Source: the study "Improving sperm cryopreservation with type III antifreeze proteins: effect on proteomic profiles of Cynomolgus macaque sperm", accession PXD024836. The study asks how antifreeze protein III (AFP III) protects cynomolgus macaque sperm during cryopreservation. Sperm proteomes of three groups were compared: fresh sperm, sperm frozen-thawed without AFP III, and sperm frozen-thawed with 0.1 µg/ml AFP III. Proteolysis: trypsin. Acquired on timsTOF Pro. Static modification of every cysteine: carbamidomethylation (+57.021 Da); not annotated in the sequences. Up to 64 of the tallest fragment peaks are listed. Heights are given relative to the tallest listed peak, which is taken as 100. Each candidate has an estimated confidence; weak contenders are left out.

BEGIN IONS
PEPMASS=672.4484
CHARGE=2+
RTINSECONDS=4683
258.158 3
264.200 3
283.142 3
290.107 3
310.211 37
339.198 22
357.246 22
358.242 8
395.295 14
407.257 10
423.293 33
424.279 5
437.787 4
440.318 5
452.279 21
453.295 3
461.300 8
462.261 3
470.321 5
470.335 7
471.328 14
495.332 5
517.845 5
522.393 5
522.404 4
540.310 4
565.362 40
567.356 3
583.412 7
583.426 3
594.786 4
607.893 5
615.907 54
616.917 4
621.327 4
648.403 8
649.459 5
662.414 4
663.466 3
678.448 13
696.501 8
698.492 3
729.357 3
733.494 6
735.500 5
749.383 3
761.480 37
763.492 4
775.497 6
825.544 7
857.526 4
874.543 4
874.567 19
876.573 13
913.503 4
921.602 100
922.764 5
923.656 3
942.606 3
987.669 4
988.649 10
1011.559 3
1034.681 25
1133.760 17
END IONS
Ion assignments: 357.246 is y3 | 470.335 is y4 | 583.412 is y5 | 696.501 is y6 | 921.602 is y8 | 461.300 is y8++ | 1034.681 is y9 | 517.845 is y9++ | 1133.760 is y10 | 615.907 is y11++ | 310.211 is b3 | 423.293 is b4 | 648.403 is b6 | 761.480 is b7 | 874.567 is b8 | 987.669 is b9 | 453.295 is y4-NH3 | 857.526 is b8-NH3 | 395.295 is a4 | 733.494 is a7 | 339.198 is int. LPQ | 452.279 is int. LPQL | 565.362 is int. PQLII | 662.414 is int. PQLIIP
Proposed sequence: LPVLPQLIIPIK (confidence 0.50) or LPVIPQLIIPIK (confidence 0.50)